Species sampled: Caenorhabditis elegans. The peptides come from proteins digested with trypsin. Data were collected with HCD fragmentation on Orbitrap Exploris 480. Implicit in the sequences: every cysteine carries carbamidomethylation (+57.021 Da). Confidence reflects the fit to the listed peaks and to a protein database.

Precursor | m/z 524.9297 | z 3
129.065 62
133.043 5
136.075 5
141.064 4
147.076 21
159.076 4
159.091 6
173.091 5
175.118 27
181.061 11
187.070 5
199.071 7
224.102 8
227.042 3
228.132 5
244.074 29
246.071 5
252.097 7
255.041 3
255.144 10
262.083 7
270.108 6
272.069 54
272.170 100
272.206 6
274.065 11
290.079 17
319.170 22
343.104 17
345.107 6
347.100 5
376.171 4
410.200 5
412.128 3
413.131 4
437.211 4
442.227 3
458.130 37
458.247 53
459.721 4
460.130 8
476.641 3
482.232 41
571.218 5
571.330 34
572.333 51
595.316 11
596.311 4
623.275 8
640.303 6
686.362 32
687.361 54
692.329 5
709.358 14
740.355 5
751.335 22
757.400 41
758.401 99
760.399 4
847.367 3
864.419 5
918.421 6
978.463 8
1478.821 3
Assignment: DAIHDAQLNIYGSR (prob. 99%)
Mods: none
Molecular formula: C67H105N21O23
Precursor error: -1.2 ppm
Matched intensity: 17%
Protein match: Protein SEC13 homolog (npp-20, Q9N4A7)
Position in protein: 14-27
Residues whose order the peaks leave open: D1-A2, I3-H4, D5-A6, G12-S13
Fragment assignments:
immonium Y 136.075
a_2 159.076
y_1 175.118
b_2 187.070
y_3 319.170
b_7(2+) 376.171
b_4 437.211
y_4 482.232
y_5 595.316
b_6 623.275
y_6-NH3 692.329
y_6 709.358
b_7 751.335
b_8 864.419
b_9 978.463